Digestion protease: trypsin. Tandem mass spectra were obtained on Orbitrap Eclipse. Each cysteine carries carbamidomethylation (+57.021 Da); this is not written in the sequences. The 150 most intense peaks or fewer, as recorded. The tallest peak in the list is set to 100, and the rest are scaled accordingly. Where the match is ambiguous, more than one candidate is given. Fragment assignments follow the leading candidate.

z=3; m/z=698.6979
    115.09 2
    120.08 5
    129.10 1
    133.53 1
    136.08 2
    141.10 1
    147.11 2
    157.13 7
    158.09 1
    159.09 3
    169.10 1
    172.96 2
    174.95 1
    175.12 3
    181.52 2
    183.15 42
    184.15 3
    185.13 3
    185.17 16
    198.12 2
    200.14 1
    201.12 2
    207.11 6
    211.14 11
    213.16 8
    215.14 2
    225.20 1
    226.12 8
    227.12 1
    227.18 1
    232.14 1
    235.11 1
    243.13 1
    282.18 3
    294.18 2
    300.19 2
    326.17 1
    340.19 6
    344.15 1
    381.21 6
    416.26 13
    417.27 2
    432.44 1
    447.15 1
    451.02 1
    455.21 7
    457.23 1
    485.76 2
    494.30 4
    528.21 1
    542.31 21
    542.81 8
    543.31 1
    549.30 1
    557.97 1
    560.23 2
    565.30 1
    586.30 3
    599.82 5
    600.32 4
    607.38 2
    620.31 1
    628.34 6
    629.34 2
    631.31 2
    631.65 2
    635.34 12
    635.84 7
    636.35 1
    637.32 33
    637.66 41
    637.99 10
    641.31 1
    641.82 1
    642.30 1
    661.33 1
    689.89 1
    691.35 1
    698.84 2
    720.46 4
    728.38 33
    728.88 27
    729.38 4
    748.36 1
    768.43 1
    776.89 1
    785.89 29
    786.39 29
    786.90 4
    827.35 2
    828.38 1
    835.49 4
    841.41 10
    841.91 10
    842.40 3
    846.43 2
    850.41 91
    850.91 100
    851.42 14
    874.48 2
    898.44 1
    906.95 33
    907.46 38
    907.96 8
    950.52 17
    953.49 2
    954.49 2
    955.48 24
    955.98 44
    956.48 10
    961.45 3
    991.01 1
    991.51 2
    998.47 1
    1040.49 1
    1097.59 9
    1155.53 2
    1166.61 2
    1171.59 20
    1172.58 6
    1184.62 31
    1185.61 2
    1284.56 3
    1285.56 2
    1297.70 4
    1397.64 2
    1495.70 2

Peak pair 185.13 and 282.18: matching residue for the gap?
Difference 97.05, in line with proline (P) (residue mass 97.05).

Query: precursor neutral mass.
2093.072 Da. Working: subtract the proton mass 1.00728 from the m/z, then multiply by 3.

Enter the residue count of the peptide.
Its length is 18 residues.

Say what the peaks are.
int AP-CO at 141.10 | a2 at 157.13 | y1-NH3 at 158.09 | immonium W at 159.09 | int AP at 169.10 | y1 at 175.12 | int PI-CO at 183.15 | int PI-CO M+1 at 184.15 | b2 at 185.13 | int PI at 211.14 | int IE-CO at 215.14 | y2 at 232.14 | int IE at 243.13 | b3 at 282.18 | int PDL at 326.17 | int PIE at 340.19 | y4 at 416.26 | int PIED at 455.21 | y8^2 at 485.76 | y9^2 at 542.31 | y9^2 M+1 at 542.81 | y9^2 M+2 at 543.31 | y10^2 at 599.82 | y10^2 M+1 at 600.32 | y6 at 628.34 | y6 M+1 at 629.34 | y11^2 at 635.34 | y11^2 M+1 at 635.84 | y11^2 M+2 at 636.35 | y16^3 at 637.32 | y16^3 M+1 at 637.66 | y16^3 M+2 at 637.99 | y12^2 at 728.38 | y12^2 M+1 at 728.88 | y12^2 M+2 at 729.38 | y13-H2O^2 at 776.89 | y13^2 at 785.89 | y13^2 M+1 at 786.39 | y13^2 M+2 at 786.90 | y14-H2O^2 at 841.41 | y14-H2O^2 M+1 at 841.91 | y14^2 at 850.41 | y14^2 M+1 at 850.91 | y14^2 M+2 at 851.42 | y15-NH3^2 at 898.44 | y15^2 at 906.95 | y15^2 M+1 at 907.46 | y15^2 M+2 at 907.96 | y8-NH3 at 953.49 | y8-NH3 M+1 at 954.49 | y16^2 at 955.48 | y16^2 M+1 at 955.98 | y16^2 M+2 at 956.48 | y17^2 at 991.01 | y17^2 M+1 at 991.51

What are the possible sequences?
1. LAPIEDWADLWRPDLAGR (near certain, 99%)